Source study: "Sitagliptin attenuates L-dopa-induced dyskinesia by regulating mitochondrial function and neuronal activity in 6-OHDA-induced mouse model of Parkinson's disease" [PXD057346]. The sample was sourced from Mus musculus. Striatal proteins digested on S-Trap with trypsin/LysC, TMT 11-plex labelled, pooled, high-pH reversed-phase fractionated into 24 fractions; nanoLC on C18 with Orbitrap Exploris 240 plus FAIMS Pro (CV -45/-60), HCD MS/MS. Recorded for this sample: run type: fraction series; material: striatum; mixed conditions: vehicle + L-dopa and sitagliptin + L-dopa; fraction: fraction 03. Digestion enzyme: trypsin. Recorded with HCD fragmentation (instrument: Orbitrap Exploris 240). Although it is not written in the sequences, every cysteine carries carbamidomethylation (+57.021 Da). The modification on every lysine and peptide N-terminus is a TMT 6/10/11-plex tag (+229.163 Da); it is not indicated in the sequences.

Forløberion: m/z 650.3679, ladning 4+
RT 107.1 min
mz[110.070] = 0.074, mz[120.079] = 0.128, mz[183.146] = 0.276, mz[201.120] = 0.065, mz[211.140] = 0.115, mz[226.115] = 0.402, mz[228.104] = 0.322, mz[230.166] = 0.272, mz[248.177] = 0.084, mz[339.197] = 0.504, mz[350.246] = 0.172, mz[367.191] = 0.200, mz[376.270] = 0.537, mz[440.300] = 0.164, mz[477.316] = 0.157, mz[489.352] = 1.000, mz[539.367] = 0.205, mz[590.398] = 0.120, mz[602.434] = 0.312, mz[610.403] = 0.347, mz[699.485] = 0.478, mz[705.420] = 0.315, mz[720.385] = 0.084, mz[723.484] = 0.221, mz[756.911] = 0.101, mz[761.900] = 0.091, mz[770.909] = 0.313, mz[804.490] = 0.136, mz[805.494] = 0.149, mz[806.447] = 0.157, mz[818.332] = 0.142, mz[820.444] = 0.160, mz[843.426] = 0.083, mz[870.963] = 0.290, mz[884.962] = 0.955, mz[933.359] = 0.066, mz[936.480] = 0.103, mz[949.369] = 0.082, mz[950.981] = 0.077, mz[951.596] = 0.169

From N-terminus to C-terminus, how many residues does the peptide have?
19 residues.

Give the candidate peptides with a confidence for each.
{"PLVALLDGRDCTVEMPILK": "99%"}

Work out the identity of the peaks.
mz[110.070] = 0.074 ?, mz[120.079] = 0.128 ?, mz[183.146] = 0.276 int. PI-CO, mz[201.120] = 0.065 int. TV, mz[211.140] = 0.115 int. PI, mz[226.115] = 0.402 ?, mz[228.104] = 0.322 ?, mz[230.166] = 0.272 whole tag, mz[248.177] = 0.084 ?, mz[339.197] = 0.504 ?, mz[350.246] = 0.172 y4^2+, mz[367.191] = 0.200 ?, mz[376.270] = 0.537 y1, mz[440.300] = 0.164 b2, mz[477.316] = 0.157 ?, mz[489.352] = 1.000 y2, mz[539.367] = 0.205 b3, mz[590.398] = 0.120 ?, mz[602.434] = 0.312 y3, mz[610.403] = 0.347 b4, mz[699.485] = 0.478 y4, mz[705.420] = 0.315 ?, mz[720.385] = 0.084 b11^2+, mz[723.484] = 0.221 b5, mz[756.911] = 0.101 ?, mz[761.900] = 0.091 b12-H2O^2+, mz[770.909] = 0.313 b12^2+, mz[804.490] = 0.136 ?, mz[805.494] = 0.149 ?, mz[806.447] = 0.157 ?, mz[818.332] = 0.142 ?, mz[820.444] = 0.160 b13^2+, mz[843.426] = 0.083 ?, mz[870.963] = 0.290 ?, mz[884.962] = 0.955 b14^2+, mz[933.359] = 0.066 ?, mz[936.480] = 0.103 ?, mz[949.369] = 0.082 ?, mz[950.981] = 0.077 ?, mz[951.596] = 0.169 b7

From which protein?
C-terminal-binding protein 1 (Ctbp1, O88712), residues 28 to 46; it is shared, with other genes numbering 1.

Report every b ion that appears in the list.
b2, b3, b4, b5, b7, b11, b12, b13 and b14.